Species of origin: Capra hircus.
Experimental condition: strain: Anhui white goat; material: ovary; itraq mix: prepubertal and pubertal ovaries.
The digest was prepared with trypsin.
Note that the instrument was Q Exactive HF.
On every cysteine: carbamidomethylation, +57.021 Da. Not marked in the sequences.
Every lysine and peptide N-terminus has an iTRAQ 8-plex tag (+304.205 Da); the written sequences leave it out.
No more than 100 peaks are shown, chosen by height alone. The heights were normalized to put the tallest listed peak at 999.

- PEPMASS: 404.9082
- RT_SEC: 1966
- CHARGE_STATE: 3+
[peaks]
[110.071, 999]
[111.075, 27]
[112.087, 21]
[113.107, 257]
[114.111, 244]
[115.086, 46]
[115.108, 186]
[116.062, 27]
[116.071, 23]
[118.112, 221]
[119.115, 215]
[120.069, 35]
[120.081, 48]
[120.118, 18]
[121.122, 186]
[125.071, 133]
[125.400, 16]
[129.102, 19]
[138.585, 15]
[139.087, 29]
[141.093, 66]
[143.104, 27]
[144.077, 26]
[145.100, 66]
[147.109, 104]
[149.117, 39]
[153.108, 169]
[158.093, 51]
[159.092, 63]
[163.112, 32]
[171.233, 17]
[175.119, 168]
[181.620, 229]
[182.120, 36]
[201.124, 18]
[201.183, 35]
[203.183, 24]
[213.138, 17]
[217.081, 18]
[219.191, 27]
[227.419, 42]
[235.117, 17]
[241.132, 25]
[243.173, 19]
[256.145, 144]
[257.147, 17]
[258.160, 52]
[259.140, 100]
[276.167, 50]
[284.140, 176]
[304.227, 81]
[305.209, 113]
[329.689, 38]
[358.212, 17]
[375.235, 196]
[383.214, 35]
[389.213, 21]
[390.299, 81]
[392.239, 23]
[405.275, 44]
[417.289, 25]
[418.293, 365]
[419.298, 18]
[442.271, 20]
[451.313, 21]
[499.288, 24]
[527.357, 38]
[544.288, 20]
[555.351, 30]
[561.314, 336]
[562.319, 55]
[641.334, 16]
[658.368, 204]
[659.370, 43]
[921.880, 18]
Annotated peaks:
mz,ion
175.119,y1 +R
276.167,y2 +T
138.585,y2++
375.235,y3 +V
561.314,y4 +W
658.368,y5 +P
329.689,y5++
418.293,b1 +L
555.351,b2 +H
158.093,y1-NH3
258.160,y2-H2O
259.140,y2-NH3
358.212,y3-NH3
544.288,y4-NH3
641.334,y5-NH3
389.213,y6-H2O++
390.299,a1
527.357,a2
201.124,VT internal
235.117,HP internal
256.145,PW-CO internal
284.140,PW internal
110.071,Imm-H
112.087,Imm-R-NH3
159.092,Imm-W
113.107,reporter ion
114.111,reporter ion
115.108,reporter ion
118.112,reporter ion
119.115,reporter ion
120.118,reporter ion
121.122,reporter ion
111.075,Imm-H iso1
257.147,PW-CO internal iso1
419.298,b1 iso1
562.319,y4 iso1
659.370,y5 iso1
Leading candidate: LHPWVTR
Reliability: near certain
Formula: C50[13C]7H89N16[15N]O12; Theoretical neutral mass: 1211.7082 Da; Precursor error: -4.5 ppm; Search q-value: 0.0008; Neutral mass: 1211.703 Da; Residues the ladder does not order: none